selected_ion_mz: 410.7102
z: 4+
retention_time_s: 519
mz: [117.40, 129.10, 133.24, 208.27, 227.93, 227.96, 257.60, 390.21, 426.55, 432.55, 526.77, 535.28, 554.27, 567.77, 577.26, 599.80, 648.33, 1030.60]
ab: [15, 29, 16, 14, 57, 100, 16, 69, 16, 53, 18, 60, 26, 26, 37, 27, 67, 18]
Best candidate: KTDPETGREHVSGAR
Posterior probability: 90%
Modified residues: none; Molecular formula: C66H110N24O25; Calculated mass: 1638.8074 Da; Bond coverage: 4 of 14; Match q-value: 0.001; Measured neutral mass: 1638.812 Da
Labelled peaks:
390.21  y4
535.28  y10^2
599.80  y11^2
648.33  y12^2
432.55  y12^3
567.77  b10-NH3^2

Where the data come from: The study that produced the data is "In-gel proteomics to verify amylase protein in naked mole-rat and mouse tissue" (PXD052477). Organisms in this study: Mus musculus and Heterocephalus glaber. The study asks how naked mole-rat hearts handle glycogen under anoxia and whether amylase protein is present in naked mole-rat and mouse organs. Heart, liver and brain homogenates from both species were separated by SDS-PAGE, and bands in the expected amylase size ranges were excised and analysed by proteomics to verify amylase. The proteins had been digested by trypsin. Fragmentation: HCD; instrument: Orbitrap Exploris 480.